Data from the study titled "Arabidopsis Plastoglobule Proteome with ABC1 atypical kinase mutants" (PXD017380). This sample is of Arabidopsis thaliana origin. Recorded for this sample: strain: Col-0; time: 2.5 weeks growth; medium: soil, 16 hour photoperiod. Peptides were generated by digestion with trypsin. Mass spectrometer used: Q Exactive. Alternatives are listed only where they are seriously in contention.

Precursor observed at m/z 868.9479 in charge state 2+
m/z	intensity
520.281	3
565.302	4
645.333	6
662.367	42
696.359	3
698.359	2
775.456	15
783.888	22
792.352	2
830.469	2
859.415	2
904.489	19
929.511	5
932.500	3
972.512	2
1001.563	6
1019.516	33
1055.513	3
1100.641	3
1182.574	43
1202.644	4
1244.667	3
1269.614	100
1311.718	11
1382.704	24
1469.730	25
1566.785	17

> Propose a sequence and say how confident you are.
1. GLPSLSYDELPSFVGR (confidence 99%)

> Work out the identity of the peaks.
- 565.302: y5
- 645.333: y6-NH3
- 662.367: y6
- 775.456: y7
- 783.888: y14++
- 904.489: y8
- 1019.516: y9
- 1182.574: y10
- 1269.614: y11
- 1382.704: y12
- 1469.730: y13
- 1566.785: y14